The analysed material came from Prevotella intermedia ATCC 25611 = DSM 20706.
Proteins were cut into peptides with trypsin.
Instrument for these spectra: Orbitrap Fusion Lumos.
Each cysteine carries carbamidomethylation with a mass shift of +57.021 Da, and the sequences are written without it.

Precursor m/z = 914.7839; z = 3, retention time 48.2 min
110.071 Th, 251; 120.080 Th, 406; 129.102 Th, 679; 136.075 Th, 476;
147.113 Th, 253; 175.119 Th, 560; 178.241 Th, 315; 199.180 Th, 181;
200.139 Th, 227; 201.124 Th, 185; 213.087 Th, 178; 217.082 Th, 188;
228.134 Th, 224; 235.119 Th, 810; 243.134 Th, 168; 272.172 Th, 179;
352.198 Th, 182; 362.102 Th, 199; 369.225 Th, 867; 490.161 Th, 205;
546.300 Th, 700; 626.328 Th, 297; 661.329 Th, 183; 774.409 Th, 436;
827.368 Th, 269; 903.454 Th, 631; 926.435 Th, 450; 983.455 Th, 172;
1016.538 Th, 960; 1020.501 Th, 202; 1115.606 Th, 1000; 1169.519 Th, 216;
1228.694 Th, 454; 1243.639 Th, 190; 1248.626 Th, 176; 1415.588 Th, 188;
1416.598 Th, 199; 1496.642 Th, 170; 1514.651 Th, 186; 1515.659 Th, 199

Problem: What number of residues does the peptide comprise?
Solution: 24 amino acid residues.

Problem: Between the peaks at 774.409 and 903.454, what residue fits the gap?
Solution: The residue mass of glutamate (E) is 129.043, which matches the gap of 129.045.

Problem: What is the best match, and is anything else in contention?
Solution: HPSEFTQVGADMDVIVLEIDKENR
Probability: 0.99

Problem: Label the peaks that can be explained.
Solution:
- immonium H, 110.071
- immonium F, 120.080
- y1, 175.119
- internal QV-CO, 200.139
- internal SE, 217.082
- internal QV, 228.134
- b2, 235.119
- internal LE, 243.134
- internal DMD, 362.102
- y4, 546.300
- y5, 661.329
- y6, 774.409
- b7, 827.368
- y7, 903.454
- b8, 926.435
- b9, 983.455
- y8, 1016.538
- y9, 1115.606
- b11, 1169.519
- y10, 1228.694
- b13, 1415.588
- b13+i, 1416.598
- b14-H2O, 1496.642
- b14, 1514.651
- b14+i, 1515.659

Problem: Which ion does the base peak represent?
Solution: Peak at m/z 1115.606, assigned y9: the last 9 residues (VLEIDKENR), charge 1+.

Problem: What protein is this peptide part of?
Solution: Small ribosomal subunit protein bS1 (hbp, Q8VUE2), residues 425 to 448 (not unique: other genes encoding it, 3).

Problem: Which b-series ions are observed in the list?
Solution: b2, b7, b8, b9, b11, b13 and b14.